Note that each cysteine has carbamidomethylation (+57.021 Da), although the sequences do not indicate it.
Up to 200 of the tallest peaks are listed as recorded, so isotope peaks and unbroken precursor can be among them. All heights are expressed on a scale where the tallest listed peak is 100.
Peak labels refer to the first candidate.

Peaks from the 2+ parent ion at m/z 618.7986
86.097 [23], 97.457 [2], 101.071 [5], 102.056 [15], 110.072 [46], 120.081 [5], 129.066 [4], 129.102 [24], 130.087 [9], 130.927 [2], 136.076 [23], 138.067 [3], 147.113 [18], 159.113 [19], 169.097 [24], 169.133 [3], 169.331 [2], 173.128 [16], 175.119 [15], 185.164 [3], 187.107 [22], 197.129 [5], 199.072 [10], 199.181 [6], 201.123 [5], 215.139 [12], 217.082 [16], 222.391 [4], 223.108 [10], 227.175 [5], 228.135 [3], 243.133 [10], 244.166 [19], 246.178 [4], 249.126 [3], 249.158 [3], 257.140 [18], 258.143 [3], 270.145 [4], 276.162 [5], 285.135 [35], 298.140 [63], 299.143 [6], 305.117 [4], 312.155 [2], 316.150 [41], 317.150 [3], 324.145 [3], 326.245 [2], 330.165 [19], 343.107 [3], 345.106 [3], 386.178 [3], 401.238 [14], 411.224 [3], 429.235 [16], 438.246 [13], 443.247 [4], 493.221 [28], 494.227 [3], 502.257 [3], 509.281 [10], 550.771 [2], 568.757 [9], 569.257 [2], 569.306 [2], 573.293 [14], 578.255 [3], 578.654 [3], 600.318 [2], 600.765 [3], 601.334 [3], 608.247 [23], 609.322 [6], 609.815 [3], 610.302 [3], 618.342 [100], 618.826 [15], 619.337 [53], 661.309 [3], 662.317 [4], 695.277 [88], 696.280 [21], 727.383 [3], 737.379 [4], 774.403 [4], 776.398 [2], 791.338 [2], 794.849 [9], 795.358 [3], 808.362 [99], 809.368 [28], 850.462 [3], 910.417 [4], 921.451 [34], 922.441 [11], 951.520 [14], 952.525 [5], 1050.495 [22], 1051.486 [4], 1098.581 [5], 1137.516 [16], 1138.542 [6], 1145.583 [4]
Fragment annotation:
175.119  y1
276.162  y2
493.221  y4
608.247  y5
695.277  y6
808.362  y7
921.451  y8
1050.495  y9
1137.516  y10
187.107  b2
316.150  b3
429.235  b4
791.338  y7-NH3
169.097  b2-H2O
298.140  b3-H2O
411.224  b4-H2O
159.113  a2
401.238  a4
173.128  int LS-CO
199.072  int SE-H2O
199.181  int IL-CO
201.123  int LS
215.139  int EI-CO
217.082  int SE
227.175  int IL
243.133  int EI
312.155  int SEI-H2O
330.165  int SEI
443.247  int SEIL
86.097  Imm-L/I
102.056  Imm-E
299.143  b3-H2O+i
317.150  b3+i
494.227  y4+i
696.280  y6+i
809.368  y7+i
Interpretation: VSEILSDCGTR (very high)
Modified residues: only the fixed ones; Elemental formula: C49H85N15O20S; Calculated monoisotopic mass: 1235.5816 Da; Precursor error: +0.8 ppm; Intensity explained: 54%; Backbone bonds with an ion: 9 of 10; Organism: Psylliodes chrysocephalus; Measured neutral mass: 1235.583 Da

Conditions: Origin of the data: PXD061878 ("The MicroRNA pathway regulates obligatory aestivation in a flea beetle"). Species of origin: Psylliodes chrysocephalus. Sample details: material: whole body, adult females (pool of 4). Cleaved with trypsin. Acquisition: HCD on Q Exactive.